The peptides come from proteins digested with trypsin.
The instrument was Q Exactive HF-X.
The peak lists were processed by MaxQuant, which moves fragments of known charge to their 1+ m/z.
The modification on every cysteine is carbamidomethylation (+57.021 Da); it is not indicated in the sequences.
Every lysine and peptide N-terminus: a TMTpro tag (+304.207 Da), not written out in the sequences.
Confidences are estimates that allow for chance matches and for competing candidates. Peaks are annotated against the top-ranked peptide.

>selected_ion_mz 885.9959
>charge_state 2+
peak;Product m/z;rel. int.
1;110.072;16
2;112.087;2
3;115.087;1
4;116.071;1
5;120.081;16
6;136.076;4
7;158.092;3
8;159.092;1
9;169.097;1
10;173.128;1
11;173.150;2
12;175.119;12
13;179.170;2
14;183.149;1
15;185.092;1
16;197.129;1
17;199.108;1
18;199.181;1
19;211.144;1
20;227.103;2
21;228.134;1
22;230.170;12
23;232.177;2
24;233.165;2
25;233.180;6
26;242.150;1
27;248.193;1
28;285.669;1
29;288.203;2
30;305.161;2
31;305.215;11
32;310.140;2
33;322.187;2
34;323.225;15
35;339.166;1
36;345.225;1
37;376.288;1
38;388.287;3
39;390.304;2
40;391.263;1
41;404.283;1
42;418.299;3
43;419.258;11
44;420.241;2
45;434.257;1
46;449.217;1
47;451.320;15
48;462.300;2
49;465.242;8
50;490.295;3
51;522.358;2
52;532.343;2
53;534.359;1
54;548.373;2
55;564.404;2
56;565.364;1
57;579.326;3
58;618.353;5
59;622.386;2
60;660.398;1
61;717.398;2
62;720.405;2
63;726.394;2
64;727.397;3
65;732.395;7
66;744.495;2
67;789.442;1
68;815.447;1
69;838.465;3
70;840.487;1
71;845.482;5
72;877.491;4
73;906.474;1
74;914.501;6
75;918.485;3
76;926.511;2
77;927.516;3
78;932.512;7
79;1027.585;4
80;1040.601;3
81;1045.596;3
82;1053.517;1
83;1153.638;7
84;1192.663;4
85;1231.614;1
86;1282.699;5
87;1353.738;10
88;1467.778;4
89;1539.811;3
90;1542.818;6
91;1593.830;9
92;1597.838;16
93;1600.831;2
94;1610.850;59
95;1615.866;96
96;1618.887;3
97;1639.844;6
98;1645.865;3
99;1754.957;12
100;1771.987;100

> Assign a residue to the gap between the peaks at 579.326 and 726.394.
The two peaks differ by 147.068; this matches phenylalanine (F), residue mass 147.068.

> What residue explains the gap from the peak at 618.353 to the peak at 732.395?
A difference of 114.042 is observed; it matches asparagine (N), residue mass 114.043.

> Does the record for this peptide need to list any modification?
Nope.

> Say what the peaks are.
120.08 is imm(F) | 175.12 is y1 | 419.26 is b1 | 305.22 is cleaved tag | 732.40 is b4 | 1153.64 is y10 | 932.51 is b6 | 914.50 is b6-18 | 618.35 is b3 | 845.48 is b5 | 1027.59 is b7-18 | 1192.66 is b8 | 490.30 is b2 | 579.33 is y5 | 158.09 is y1-17 | 1045.60 is b7 | 926.51 is y8 | 726.39 is y6 | 322.19 is y2 | 305.16 is y2-17 | 420.24 is y7^2 | 462.30 is a2 | 112.09 is imm(R-17) | 449.22 is y4-17 | 391.26 is a1

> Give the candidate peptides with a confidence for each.
NAQNLSIFLGSFR
Confidence: confident

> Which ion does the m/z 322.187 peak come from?
The peak at m/z 322.187 is the ion y2, which here means the last 2 residues (FR), charge 1+.

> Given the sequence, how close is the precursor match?
The calculated m/z comes out at 885.9947, for an error of +1.3 ppm.

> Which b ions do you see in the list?
b1, b2, b3, b4, b5, b6, b7 and b8.

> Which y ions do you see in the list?
y1, y2, y5, y6, y7, y8 and y10.